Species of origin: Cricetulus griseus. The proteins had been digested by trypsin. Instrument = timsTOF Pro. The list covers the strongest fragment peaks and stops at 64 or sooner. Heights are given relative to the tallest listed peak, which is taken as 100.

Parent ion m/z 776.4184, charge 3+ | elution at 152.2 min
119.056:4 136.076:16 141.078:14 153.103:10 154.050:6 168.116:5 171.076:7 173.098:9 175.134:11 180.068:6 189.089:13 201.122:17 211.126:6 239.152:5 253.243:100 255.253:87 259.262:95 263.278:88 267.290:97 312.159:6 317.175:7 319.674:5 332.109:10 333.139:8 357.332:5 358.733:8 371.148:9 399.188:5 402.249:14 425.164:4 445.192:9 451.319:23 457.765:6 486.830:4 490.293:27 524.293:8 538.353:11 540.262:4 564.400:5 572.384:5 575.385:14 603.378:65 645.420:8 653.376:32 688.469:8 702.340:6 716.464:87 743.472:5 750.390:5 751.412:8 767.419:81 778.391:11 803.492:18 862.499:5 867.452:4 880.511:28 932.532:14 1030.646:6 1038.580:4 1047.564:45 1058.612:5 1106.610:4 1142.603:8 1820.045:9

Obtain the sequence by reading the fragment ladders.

The precursor at m/z 776.4184 with charge 3+ has a neutral mass of 2326.233 Da.

y series, C-terminal residue first, counted from water plus a proton (19.018):
y1 451.319: +432.301 = K(+304.21)
y2 538.353: +87.034 = S
y3 653.376: +115.023 = D
y4 767.419: +114.043 = N
y5 880.511: +113.092 = L/I
y7 1038.580: +158.069 = a gap (could be A + S, or G + T, in either order)
Going from the last y ion to the whole peptide (MH+): 1288.66 = an open gap

For the b series, read from the N-terminus and start from a proton (1.007):
b2 490.293: +489.286 = a gap (could be A + N, or G + Q, after taking off the terminal +304.21, in either order)
b3 603.378: +113.085 = L/I
b4 716.464: +113.086 = L/I
b5 803.492: +87.028 = S
b6 932.532: +129.040 = E
b7 1047.564: +115.032 = D

Across the two ladders, b 1047.564 to the complement of y 1038.580: 242.10 = a gap (could be N + Q, in either order)

These steps get as far as [489.286 Da]LLSED[242.10 Da][158.069 Da]LNDSK[TMTpro], leaving the gaps open. Read L as L or I.

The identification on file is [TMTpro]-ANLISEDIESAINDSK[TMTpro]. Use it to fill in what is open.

489.286 = [TMTpro]-AN (calculated 489.287)
242.10 = IE (calculated 242.127)
158.069 = SA (calculated 158.069)
The whole peptide comes to 2326.251 Da, against 2326.233 measured.

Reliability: 90%
Fragment matches: 716.46 (b4); 767.42 (y4); 603.38 (b3); 1047.56 (b7); 653.38 (y3); 880.51 (y5); 490.29 (b2); 451.32 (y1); 803.49 (b5); 575.39 (a3); 932.53 (b6); 538.35 (y2); 332.11 (int(SED)); 445.19 (int(ISED)); 688.47 (a4); 862.50 (y5-H2O); 750.39 (y4-NH3); 1038.58 (y7)